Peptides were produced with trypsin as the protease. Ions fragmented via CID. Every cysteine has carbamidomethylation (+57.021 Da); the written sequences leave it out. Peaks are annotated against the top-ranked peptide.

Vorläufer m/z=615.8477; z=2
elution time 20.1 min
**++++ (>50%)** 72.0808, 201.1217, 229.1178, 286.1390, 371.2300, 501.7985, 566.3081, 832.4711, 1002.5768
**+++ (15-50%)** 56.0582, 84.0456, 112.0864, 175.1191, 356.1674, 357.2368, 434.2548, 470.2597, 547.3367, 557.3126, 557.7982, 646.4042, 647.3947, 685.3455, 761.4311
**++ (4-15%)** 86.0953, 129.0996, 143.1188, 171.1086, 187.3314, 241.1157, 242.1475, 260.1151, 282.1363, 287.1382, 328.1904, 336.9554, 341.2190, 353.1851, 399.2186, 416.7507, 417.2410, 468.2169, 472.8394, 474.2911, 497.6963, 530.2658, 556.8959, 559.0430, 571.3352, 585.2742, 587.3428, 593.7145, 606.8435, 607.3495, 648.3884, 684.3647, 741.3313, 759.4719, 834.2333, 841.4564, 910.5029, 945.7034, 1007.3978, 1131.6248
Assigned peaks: 229.1178 b2; 72.0808 imm(V); 501.7985 y9++; 371.2300 a4; 201.1217 a2; 1002.5768 y9; 286.1390 b3; 566.3081 y10++; 832.4711 y7; 761.4311 y6; 547.3367 y4; 646.4042 y5; 175.1191 y1; 84.0456 imm(E-H2O); 112.0864 imm(R-NH3); 434.2548 y3; 557.7982 y10-NH3++; 470.2597 b5; 557.3126 y10-H2O++; 86.0953 imm(L/I); 399.2186 b4; 242.1475 internal GLA; 1131.6248 y10; 606.8435 parent-H2O++; 684.3647 b7
Proposed peptides: {"VEGLADVIMKR": 0.99}
Mods: none; Elemental formula: C53H95N15O16S; Theoretical neutral mass: 1229.6802 Da; Precursor error: +0.5 ppm; Bonds covered: 9 of 10; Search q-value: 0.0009; Precursor neutral mass: 1229.681 Da; Order not fixed by the main ion series: M9-K10